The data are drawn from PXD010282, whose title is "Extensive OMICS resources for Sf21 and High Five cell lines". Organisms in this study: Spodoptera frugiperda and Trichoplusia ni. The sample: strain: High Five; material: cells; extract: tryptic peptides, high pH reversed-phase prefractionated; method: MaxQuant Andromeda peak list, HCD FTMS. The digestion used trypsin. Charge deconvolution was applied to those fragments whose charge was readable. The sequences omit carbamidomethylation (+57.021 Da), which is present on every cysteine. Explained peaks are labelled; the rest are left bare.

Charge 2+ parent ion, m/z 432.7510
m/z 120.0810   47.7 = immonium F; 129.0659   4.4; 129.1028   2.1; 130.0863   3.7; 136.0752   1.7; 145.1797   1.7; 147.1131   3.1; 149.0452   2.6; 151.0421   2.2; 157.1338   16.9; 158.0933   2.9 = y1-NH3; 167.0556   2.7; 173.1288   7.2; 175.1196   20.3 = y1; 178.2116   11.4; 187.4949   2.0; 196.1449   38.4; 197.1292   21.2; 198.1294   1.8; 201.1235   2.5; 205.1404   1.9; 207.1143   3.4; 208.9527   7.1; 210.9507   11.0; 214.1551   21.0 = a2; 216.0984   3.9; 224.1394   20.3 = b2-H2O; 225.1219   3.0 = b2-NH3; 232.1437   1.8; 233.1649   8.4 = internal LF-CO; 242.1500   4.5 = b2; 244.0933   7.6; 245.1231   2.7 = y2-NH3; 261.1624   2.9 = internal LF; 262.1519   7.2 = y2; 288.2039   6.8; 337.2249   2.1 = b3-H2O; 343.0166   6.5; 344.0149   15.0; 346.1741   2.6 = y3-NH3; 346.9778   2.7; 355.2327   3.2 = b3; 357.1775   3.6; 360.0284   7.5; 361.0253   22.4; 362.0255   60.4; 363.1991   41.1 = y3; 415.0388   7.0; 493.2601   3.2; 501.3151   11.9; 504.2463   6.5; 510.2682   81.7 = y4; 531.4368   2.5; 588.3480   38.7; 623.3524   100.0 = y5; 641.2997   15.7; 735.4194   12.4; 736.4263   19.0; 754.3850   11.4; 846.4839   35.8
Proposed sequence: QLLFTSR
Confidence in the match: 0.99
Other possibilities: none found
Calculated mass: 863.4865 Da | Matched intensity: 45% | Backbone bonds with an ion: 5 of 6 | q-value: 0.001 | Protein match: Uncharacterized protein LOC113499599 (LOC113499599, A0A7E5W5F9) | Protein's organism: Trichoplusia ni | Neutral mass: 863.487 Da | Residues the ladder does not order: Q1-L2